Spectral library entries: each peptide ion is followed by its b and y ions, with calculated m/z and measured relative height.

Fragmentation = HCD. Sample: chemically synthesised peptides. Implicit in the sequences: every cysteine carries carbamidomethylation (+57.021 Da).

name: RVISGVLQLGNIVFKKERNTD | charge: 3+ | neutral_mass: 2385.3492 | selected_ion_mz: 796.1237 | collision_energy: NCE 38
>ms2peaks
1533.838/0.04 y13
1420.754/0.15 y12
1363.733/0.06 y11
1250.758/0.12 b12
1249.690/0.06 y10
1137.674/0.58 b11
1136.606/0.42 y9
1037.537/0.62 y8
1023.631/0.16 b10
966.609/0.09 b9
890.469/0.27 y7
853.525/0.73 b8
762.374/0.35 y6
725.467/0.59 b7
710.881/0.05 y12 2+
634.279/0.22 y5
625.883/0.13 b12 2+
625.349/0.04 y10 2+
612.383/1.00 b6
568.807/0.06 y9 2+
519.272/0.11 y8 2+
513.314/0.18 b5
512.319/0.08 b10 2+
505.237/0.15 y4
483.808/0.12 b9 2+
445.738/0.10 y7 2+
427.266/0.09 b8 2+
369.261/0.06 b3
363.237/0.22 b7 2+
306.695/0.04 b6 2+
257.161/0.04 b5 2+
134.045/0.06 y1

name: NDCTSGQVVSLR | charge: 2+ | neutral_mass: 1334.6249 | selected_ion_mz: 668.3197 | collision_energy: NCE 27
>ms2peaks
1106.562/0.40 y10
961.404/0.05 b9
946.532/0.83 y9
862.336/0.07 b8
845.484/1.00 y8
763.268/0.04 b7
758.452/0.65 y7
701.430/0.15 y6
578.188/0.02 b5
573.372/0.30 y5
553.785/0.29 y10 2+
491.155/0.07 b4
474.303/0.40 y4
390.108/0.38 b3
375.235/0.68 y3
288.203/0.08 y2
230.077/0.32 b2
175.119/0.13 y1

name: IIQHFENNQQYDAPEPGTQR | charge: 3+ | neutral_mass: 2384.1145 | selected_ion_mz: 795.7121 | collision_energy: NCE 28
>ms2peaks
1601.734/0.05 b13
1530.697/0.03 b12
1252.607/0.07 b10
1133.522/0.20 y10
1124.548/0.10 b9
996.490/0.11 b8
970.459/0.34 y9
882.447/0.14 b7
855.432/0.26 y8
801.371/0.07 b13 2+
784.395/1.00 y7
765.852/0.10 b12 2+
708.339/0.10 b11 2+
687.342/0.08 y6
626.807/0.16 b10 2+
562.778/0.14 b9 2+
558.299/0.59 y5
498.749/0.03 b8 2+
461.247/0.03 y4
428.220/0.06 y8 2+
392.701/0.24 y7 2+
279.653/0.11 y5 2+
175.119/0.05 y1

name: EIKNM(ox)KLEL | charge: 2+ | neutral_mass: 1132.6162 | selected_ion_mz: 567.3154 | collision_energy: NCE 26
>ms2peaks
1002.529/0.05 b8
891.497/0.49 y7
873.486/0.29 b7
763.402/0.42 y6
760.402/0.28 b6
649.359/0.11 y5
632.307/0.14 b5
502.794/0.61 y8 2+
501.768/0.88 b8 2+
485.272/0.07 b4
446.252/0.82 y7 2+
437.247/0.24 b7 2+
380.705/0.11 b6 2+
374.229/0.09 y3
371.229/0.06 b3
261.145/0.20 y2
243.134/1.00 b2
132.102/0.10 y1

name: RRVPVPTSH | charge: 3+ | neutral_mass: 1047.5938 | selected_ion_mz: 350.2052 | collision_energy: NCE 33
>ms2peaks
806.500/0.03 b7
608.399/0.08 b5
509.331/0.03 b4
447.269/0.08 b8 2+
441.209/0.15 y4
412.278/0.02 b3
403.753/0.13 b7 2+
353.230/0.17 b6 2+
344.156/0.06 y3
313.210/0.04 b2
304.703/0.19 b5 2+
255.169/0.05 b4 2+
243.109/0.21 y2
221.108/0.04 y4 2+
206.643/0.02 b3 2+
157.108/0.13 b2 2+
156.077/1.00 y1

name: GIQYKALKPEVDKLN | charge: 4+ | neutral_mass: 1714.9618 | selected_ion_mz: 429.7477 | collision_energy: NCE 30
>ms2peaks
814.430/0.46 y7
717.378/0.10 y6
709.406/0.07 y12 2+
627.874/0.30 y11 2+
588.335/0.31 y5
564.824/0.05 b10 2+
563.827/0.28 y10 2+
553.654/0.06 y14 3+
528.308/0.05 y9 2+
515.959/0.31 y13 3+
489.267/0.21 y4
473.273/0.21 y12 3+
471.766/0.19 y8 2+
418.919/0.10 y11 3+
407.719/1.00 y7 2+
374.240/0.08 y3
299.171/0.09 b3
246.145/0.09 y2
245.137/0.02 y4 2+
171.113/0.27 b2
133.061/0.55 y1

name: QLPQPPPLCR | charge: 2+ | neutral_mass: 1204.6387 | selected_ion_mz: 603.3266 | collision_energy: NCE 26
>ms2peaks
964.503/0.51 y8
867.451/0.03 y7
739.392/1.00 y6
642.339/0.09 y5
545.286/0.02 y4
539.297/0.03 y9 2+
482.755/0.83 y8 2+
467.261/0.05 b4
434.229/0.01 y7 2+
370.200/0.45 y6 2+
339.203/0.05 b3
335.150/0.01 y2
321.673/0.01 y5 2+
242.150/0.13 b2
175.119/0.02 y1

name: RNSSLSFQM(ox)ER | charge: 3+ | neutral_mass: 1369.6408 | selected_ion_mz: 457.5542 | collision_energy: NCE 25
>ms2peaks
1100.504/0.01 y9
926.440/0.02 y7
920.458/0.02 b8
813.356/0.34 y6
792.400/0.11 b7
726.324/0.44 y5
645.331/0.78 b6
579.255/1.00 y4
558.299/0.83 b5
534.251/0.02 b9 2+
463.724/0.01 y7 2+
460.733/0.01 b8 2+
451.197/0.50 y3
445.215/0.81 b4
407.182/0.11 y6 2+
396.704/0.01 b7 2+
363.666/0.36 y5 2+
358.183/0.24 b3
323.169/0.15 b6 2+
304.162/0.15 y2
290.131/0.12 y4 2+
279.653/0.01 b5 2+
271.151/0.03 b2
226.102/0.01 y3 2+
223.111/0.05 b4 2+
179.595/0.01 b3 2+
175.119/0.10 y1